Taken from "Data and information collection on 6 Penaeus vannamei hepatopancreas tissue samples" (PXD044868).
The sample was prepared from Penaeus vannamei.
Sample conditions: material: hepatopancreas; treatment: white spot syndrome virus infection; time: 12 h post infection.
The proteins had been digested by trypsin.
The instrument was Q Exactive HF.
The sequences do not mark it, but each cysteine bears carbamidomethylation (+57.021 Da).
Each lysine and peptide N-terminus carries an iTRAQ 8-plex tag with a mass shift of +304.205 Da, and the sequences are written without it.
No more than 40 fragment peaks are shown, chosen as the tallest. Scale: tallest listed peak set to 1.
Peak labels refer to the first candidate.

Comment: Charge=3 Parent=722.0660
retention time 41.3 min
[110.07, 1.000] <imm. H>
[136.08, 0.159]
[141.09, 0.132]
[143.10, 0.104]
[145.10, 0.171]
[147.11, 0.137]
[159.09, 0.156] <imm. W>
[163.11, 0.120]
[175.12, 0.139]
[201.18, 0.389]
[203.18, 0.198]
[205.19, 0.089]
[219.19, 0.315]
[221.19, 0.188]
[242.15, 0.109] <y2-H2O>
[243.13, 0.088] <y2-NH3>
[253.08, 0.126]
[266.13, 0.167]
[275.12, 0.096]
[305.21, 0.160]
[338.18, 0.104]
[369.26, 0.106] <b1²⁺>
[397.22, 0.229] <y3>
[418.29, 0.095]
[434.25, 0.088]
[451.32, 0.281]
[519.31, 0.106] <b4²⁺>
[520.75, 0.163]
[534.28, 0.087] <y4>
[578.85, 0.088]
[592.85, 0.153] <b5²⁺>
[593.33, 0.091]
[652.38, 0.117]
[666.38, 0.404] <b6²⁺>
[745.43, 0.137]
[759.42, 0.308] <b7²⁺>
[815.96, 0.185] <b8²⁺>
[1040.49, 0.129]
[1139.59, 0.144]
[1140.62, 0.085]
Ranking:
1) KGENFFWIHHQL: 99%
Elemental formula: C89[13C]14H150N26[15N]2O23 | Theoretical neutral mass: 2163.1839 Da | Explained intensity: 41% | Neutral mass: 2163.176 Da | Residues the ladder does not order: G2-N4, H10-L12